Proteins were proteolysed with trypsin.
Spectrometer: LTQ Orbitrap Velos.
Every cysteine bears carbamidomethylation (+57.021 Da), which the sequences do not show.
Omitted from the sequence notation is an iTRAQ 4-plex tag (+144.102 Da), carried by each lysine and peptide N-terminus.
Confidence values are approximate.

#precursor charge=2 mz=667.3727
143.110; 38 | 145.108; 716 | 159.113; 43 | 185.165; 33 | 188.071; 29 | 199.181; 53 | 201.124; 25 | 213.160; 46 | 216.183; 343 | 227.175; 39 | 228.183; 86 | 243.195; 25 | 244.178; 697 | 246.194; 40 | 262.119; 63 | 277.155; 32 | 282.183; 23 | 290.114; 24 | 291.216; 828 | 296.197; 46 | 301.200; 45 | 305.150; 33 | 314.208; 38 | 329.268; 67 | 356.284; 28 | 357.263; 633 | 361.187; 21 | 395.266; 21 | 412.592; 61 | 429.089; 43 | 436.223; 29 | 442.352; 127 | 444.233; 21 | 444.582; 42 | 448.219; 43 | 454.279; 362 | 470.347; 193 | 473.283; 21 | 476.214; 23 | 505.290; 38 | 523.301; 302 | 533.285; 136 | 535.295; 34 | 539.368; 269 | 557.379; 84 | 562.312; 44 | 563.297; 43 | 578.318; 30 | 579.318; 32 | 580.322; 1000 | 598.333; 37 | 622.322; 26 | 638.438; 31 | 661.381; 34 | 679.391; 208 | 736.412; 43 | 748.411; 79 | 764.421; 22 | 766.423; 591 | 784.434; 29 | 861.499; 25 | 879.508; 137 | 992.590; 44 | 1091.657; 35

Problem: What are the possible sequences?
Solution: VLISVGS[+79.9663]YK (prob. 0.99)

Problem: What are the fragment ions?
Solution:
145.11 whole tag
199.18 int(LI-CO)
201.12 int(IS)
216.18 a1
227.18 int(LI)
244.18 b1
291.22 y1
296.20 int(LIS-H2O)
314.21 int(LIS)
329.27 a2
357.26 b2
442.35 a3
454.28 y2
470.35 b3
523.30 y3-H3PO4
539.37 b4-H2O
557.38 b4
580.32 y4-H3PO4
638.44 b5-H2O
679.39 y5-H3PO4
766.42 y6-H3PO4
879.51 y7-H3PO4
992.59 y8-H3PO4

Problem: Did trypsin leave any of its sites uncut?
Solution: Missed sites: 0.